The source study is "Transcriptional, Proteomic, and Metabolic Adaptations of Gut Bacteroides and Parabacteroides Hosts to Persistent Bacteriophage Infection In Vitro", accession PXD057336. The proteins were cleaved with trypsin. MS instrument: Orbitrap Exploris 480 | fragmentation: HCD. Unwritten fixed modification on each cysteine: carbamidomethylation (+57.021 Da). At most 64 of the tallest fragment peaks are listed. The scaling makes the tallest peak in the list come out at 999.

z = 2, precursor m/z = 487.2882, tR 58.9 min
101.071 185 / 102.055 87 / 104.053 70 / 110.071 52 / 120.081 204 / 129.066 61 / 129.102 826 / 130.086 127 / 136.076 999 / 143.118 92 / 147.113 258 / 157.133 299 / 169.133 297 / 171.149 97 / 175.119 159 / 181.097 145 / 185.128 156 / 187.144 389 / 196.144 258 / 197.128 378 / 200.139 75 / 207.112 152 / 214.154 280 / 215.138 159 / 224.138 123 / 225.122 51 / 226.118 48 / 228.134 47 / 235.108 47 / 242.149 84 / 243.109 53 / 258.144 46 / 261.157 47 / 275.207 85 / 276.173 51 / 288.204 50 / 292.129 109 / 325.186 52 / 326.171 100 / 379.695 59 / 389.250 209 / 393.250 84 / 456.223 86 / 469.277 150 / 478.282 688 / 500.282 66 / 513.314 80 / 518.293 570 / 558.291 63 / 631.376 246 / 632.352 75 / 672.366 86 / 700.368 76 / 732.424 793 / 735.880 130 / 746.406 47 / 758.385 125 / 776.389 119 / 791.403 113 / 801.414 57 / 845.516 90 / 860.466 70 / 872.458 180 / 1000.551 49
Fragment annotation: 101.071 -> a1; 102.055 -> immonium E; 175.119 -> y1; 214.154 -> a2; 224.138 -> b2-H2O; 225.122 -> b2-NH3; 242.149 -> b2; 288.204 -> y2; 325.186 -> b3-H2O; 326.171 -> b3-NH3; 389.250 -> y3; 478.282 -> p-H2O²⁺; 500.282 -> y4-H2O; 518.293 -> y4; 631.376 -> y5; 732.424 -> y6; 845.516 -> y7
Best match: QLTIETLR (0.99)
Mass error: +1.5 ppm | Share of listed intensity explained: 34% | Backbone bonds with an ion: 7 of 7 | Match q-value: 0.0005 | Neutral mass: 972.562 Da | Order not fixed by the main ion series: none